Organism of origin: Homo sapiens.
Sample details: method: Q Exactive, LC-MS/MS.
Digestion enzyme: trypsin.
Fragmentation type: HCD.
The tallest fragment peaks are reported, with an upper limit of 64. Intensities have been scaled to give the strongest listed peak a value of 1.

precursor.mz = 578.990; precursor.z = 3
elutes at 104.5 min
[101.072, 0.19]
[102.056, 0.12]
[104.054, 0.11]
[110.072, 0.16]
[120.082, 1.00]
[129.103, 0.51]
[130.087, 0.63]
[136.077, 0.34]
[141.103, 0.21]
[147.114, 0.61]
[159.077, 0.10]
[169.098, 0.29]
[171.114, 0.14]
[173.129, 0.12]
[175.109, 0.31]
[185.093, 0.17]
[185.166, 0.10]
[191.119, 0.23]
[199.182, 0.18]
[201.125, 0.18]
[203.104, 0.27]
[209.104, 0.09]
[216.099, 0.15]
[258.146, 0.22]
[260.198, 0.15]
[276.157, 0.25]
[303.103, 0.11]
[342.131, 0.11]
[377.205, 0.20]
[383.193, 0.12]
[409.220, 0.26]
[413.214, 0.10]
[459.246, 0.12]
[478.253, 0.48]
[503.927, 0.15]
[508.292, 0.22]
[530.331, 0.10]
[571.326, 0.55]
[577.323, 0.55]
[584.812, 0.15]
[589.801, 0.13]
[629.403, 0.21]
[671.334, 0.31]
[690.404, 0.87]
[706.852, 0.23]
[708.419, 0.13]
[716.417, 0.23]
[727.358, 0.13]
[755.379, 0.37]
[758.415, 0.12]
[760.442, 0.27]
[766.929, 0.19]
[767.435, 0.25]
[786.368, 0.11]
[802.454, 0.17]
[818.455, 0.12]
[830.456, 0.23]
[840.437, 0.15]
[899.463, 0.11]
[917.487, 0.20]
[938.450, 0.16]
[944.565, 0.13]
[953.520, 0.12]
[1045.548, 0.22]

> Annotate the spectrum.
y1 = 147.114, y2 = 276.157, y3 = 377.205, y4 = 478.253, y5 = 577.323, y6 = 690.404, y7 = 818.455, y13++ = 766.929, b2 = 203.104, b6 = 716.417, b7 = 830.456, b8 = 917.487, b8++ = 459.246, b9 = 1045.548, y1-H2O = 129.103, y1-NH3 = 130.087, y2-H2O = 258.146, y13-NH3++ = 758.415, b2-H2O = 185.093, b8-H2O = 899.463, a2 = 175.109, VT-CO internal = 173.129, VT internal = 201.125, SQ internal = 216.099, imm. Q = 101.072, imm. E = 102.056, imm. M = 104.054, y13++ isotope = 767.435

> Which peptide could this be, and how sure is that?
TTIRLMNSQLVTTEK
Certainty: very high, 99%